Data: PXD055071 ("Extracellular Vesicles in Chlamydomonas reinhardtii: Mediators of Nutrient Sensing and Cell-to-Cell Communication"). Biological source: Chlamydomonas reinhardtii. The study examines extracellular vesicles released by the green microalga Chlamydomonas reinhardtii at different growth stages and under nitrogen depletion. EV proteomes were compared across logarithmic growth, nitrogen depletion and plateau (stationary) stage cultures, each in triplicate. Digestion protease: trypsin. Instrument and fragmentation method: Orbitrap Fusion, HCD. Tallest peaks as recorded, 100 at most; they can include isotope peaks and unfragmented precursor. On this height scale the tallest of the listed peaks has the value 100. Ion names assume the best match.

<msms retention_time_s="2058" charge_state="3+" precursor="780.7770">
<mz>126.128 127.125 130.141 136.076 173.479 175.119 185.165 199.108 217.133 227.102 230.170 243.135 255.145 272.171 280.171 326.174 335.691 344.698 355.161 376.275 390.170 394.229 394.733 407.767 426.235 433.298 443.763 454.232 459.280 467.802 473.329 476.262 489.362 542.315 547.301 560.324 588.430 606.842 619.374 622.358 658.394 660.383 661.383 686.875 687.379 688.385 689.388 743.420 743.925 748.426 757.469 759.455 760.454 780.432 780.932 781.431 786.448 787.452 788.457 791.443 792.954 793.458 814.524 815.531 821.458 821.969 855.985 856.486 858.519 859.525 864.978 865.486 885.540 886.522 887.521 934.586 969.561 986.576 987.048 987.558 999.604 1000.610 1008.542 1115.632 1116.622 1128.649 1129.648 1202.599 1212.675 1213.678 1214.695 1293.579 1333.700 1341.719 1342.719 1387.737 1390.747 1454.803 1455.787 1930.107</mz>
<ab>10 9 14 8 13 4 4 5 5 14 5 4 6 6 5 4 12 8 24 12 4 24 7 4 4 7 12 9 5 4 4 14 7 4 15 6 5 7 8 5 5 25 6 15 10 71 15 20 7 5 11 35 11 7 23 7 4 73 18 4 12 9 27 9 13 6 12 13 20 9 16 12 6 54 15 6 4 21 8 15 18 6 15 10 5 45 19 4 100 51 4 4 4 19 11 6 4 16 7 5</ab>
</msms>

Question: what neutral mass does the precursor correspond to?
Applying (m/z − 1.00728) × 3 yields 2339.309 Da.

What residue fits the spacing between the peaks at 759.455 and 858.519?
Observed 99.064, residue mass 99.068, matched to valine (V).

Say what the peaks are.
175.119,y1 +R
272.171,y2 +P
476.262,y4 +GF
547.301,y5 +A
660.383,y6 +L
759.455,y7 +V
858.519,y8 +V
986.576,y9 +Q
1115.632,y10 +E
1212.675,y11 +P
606.842,y11++
1341.719,y12 +E
1454.803,y13 +L
459.280,b3 +(+229.16)-TAG
560.324,b4 +T
688.385,b5 +Q
787.452,b6 +V
886.522,b7 +V
999.604,b8 +L
1128.649,b9 +E
255.145,y2-NH3
969.561,y9-NH3
542.315,b4-H2O
199.108,internal EP-CO
227.102,internal EP
243.135,internal LE
355.161,internal PEQ
454.232,internal PEQV
230.170,intact tag
126.128,reporter
127.125,reporter
130.141,reporter
661.383,y6 13C
689.388,b5 13C
760.454,y7 13C
788.457,b6 13C
859.525,y8 13C
887.521,b7 13C
1000.610,b8 13C
1129.648,b9 13C
1213.678,y11 13C
1342.719,y12 13C

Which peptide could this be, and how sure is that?
(+229.16)-TAGTQVVLEPEQVVLAGFPR
Probability: 99%
Not ruled out: none
Probable co-eluting peptide: (+229.16)-DLLSVVSC(+57.02)TEPYEWGK(+229.16), charge 3, m/z 781.08; its peaks: y1 376.275, y2 433.298, y3 619.374, b4 658.394, b5 757.469, y6 1008.542